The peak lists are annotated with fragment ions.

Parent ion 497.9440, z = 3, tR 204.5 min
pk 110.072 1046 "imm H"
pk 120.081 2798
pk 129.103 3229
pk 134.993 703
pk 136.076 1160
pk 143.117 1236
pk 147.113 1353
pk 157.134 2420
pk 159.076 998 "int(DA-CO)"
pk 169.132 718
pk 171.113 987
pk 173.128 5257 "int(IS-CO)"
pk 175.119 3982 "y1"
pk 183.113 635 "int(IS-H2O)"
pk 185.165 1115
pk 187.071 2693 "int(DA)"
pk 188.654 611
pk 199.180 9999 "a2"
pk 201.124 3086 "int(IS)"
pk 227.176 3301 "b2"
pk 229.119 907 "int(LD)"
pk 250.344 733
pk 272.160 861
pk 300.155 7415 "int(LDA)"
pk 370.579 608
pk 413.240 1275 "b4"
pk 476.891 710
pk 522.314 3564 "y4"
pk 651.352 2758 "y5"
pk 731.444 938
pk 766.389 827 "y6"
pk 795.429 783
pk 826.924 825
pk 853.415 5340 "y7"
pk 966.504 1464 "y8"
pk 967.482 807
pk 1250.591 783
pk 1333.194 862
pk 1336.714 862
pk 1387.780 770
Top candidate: ILDAIISDEPIHR, probability 99%
Molecular formula: C66H110N18O21 | Theoretical neutral mass: 1490.8093 Da | From protein: Tr-type G domain-containing protein (TRIADDRAFT_22861, B3RQS2) | Position in protein: 792-804 | Stretches of unproven order: D3-A4, P10-H12

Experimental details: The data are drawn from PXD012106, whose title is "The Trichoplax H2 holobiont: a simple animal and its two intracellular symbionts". Sample: Trichoplax sp. H2. Proteins were cut into peptides with trypsin. Instrument and fragmentation method: Q Exactive, HCD.